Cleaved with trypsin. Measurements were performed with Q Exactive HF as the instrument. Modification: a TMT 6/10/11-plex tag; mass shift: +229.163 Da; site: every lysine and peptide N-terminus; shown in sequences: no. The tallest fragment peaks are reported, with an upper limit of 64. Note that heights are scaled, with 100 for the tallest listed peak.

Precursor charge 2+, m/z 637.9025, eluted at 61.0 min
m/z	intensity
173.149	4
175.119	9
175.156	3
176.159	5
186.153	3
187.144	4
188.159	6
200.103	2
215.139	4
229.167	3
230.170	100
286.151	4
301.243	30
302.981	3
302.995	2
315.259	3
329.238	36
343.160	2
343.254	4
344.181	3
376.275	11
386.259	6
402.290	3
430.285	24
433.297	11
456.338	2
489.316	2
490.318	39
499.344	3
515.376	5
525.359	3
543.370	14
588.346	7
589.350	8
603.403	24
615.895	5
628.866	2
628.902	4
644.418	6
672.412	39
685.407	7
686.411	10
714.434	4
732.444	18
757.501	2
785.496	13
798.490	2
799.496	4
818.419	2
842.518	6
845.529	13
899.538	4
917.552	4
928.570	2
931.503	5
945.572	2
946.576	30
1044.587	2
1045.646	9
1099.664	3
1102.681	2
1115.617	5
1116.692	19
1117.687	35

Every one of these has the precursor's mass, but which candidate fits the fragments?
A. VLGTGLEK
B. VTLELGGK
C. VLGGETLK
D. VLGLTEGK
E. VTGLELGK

Choose B, VTLELGGK. Matched b and y ions: 5 for A, 14 for B, 6 for C, 7 for D and 8 for E.

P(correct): 99%
Interpreted peaks:
int(TL-28) 187.14
int(TL) 215.14
whole tag 230.17
a1 301.24
b1 329.24
int(TLE) 344.18
y1 376.28
a2 402.29
b2 430.29
y2 433.30
y3 490.32
a3 515.38
b3-18 525.36
b3 543.37
y4 603.40
precursor-18^2 628.90
a4 644.42
b4 672.41
y5-18 714.43
y5 732.44
a5 757.50
b5 785.50
b6 842.52
y6 845.53
b7 899.54
y7-18 928.57
y7 946.58